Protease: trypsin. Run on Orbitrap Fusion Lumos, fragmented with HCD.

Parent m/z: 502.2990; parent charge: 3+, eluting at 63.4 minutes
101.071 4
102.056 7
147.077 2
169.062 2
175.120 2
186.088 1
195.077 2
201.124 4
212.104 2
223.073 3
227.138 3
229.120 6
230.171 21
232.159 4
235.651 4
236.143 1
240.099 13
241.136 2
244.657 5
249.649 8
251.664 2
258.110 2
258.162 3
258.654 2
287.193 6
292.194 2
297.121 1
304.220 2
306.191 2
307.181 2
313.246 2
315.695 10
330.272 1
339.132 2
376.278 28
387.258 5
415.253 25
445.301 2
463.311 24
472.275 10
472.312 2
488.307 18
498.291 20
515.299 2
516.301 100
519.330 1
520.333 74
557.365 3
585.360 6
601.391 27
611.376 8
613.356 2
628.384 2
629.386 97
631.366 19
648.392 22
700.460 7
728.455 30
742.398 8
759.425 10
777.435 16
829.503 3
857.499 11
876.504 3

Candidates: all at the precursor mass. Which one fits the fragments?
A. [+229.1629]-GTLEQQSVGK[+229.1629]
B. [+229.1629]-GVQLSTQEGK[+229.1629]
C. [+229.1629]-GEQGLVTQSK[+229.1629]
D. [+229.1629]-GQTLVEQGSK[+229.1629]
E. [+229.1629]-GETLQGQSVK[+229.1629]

D, namely [+229.1629]-GQTLVEQGSK[+229.1629].

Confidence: 0.99
Ions assigned: 516.301 b3; 629.386 b4; 520.333 y3; 728.455 b5; 376.278 y1; 601.391 a4; 415.253 b2; 463.311 y2; 648.392 y4; 230.171 tag ion; 498.291 b3-H2O; 631.366 y4-NH3; 488.307 a3; 777.435 y5; 240.099 int EQ-H2O; 857.499 b6; 315.695 y4-H2O 2+; 759.425 y5-H2O; 611.376 b4-H2O; 700.460 a5; 102.056 imm. E; 287.193 b1; 229.120 int VE; 387.258 a2; 201.124 int VE-CO; 101.071 imm. Q; 232.159 y2 2+; 876.504 y6; 829.503 a6; 445.301 y2-H2O; 258.110 int EQ; 251.664 y3-H2O 2+; 186.088 int QG